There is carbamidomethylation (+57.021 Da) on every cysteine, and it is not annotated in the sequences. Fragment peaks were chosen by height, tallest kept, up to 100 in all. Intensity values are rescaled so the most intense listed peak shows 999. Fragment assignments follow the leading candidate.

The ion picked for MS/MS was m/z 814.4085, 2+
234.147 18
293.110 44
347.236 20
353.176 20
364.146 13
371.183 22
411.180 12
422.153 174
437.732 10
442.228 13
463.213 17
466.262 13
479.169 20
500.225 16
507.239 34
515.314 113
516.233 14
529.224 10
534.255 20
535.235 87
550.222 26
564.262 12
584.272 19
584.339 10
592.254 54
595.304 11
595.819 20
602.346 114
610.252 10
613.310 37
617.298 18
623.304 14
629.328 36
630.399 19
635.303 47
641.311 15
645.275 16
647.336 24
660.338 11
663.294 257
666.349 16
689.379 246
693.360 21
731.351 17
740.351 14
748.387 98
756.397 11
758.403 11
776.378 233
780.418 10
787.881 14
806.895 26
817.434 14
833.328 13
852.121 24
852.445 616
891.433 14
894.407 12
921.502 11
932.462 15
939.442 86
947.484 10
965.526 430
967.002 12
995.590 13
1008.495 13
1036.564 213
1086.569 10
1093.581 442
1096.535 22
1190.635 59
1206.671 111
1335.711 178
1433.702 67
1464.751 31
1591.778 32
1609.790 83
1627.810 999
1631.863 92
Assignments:
mz,ion
234.147,y2
293.110,b2
422.153,b3
507.239,a4
515.314,y5
535.235,b4
564.262,a5
584.339,y6-H2O
592.254,b5
602.346,y6
635.303,a6
645.275,b6-H2O
663.294,b6
689.379,y7
748.387,a7
776.378,b7
852.445,y8
939.442,b8
965.526,y9
1036.564,y10
1093.581,y11
1206.671,y12
1335.711,y13
1464.751,y14
1627.810,parent
Top candidate: YEELGALYSSPALSK
Probability: 99%
Matched intensity: 80% | Bond coverage: 11 of 14 | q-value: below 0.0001 | Protein: Protein disulfide-isomerase (PDIGIT_LOCUS11602, A0A9W4UND8) | Position in protein: 392-406 | Species: Periconia digitata | Precursor neutral mass: 1626.802 Da

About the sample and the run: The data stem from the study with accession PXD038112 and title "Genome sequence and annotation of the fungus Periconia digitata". The sample comes from Periconia digitata. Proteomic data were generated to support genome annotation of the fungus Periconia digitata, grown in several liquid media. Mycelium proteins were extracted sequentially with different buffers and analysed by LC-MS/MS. The sample: strain: Y3 (CNCM I-4278); material: mycelium. Proteins were proteolysed with trypsin. The measurements were made on timsTOF Pro.